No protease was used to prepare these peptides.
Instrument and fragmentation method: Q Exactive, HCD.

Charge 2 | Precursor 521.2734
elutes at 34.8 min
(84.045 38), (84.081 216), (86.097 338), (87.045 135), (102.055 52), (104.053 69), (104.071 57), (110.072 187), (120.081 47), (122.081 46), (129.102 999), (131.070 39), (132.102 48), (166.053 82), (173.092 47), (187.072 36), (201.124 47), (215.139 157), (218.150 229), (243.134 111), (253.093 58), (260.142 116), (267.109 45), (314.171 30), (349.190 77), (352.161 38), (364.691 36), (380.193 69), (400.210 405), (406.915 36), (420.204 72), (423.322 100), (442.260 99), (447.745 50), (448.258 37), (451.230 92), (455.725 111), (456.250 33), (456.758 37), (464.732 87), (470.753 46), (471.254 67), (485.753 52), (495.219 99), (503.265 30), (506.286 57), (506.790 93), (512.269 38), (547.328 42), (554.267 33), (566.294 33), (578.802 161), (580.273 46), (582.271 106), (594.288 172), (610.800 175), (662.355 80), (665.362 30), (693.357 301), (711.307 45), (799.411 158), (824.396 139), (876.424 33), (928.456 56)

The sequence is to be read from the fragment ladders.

Converting the precursor at m/z 521.2734 (2+) to neutral mass gives 1040.532 Da.

y ladder as read from the C-terminus, with water plus a proton (19.018) as the base:
y2 218.150: +199.132 = a gap that fits A + K (order open)
y3 349.190: +131.040 = M
y4 448.258: +99.068 = V
y5 547.328: +99.070 = V
y6 662.355: +115.027 = D
y7 799.411: +137.056 = H
y8 928.456: +129.045 = E
Spacing between the final y ion and MH+: 113.08 = L/I

b series | from N-terminus | start H+ (1.007):
b2 243.134: +242.127 = a gap that fits E + L/I, or K + N (order open)
b3 380.193: +137.059 = H
b4 495.219: +115.026 = D
b5 594.288: +99.069 = V
b6 693.357: +99.069 = V
b7 824.396: +131.039 = M
Going from the last b ion to the whole peptide (MH+ minus water): 199.13 = a gap that fits A + K (order open)

Reading, N- to C-terminus: LEHDVVM<gap 199.132> (unresolved stretches are given as masses). Leu and Ile weigh the same, so both are written L.

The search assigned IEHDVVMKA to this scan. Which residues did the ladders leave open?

199.132: KA, 199.132 by calculation
The peptide's calculated mass is 1040.532 Da.

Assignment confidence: near certain, 99%
Assignments: y7(2+) (400.210), L/I immonium (86.097), b6 (693.357), y2 (218.150), K-17 immonium (84.081), H immonium (110.072), b5 (594.288), y7 (799.411), a2 (215.139), b7 (824.396), internal MK (260.142), y8-18(2+) (455.725), b2 (243.134), b4 (495.219), internal HDVV (451.230), y8(2+) (464.732), y6 (662.355), y3 (349.190), b3 (380.193), M immonium (104.053), internal HD (253.093), y8 (928.456), E immonium (102.055), y2-17 (201.124), internal EH (267.109), y5 (547.328), parent-18(2+) (512.269), E-18 immonium (84.045), internal HDV (352.161), y4 (448.258), a5 (566.294), a6 (665.362), internal DVV (314.171)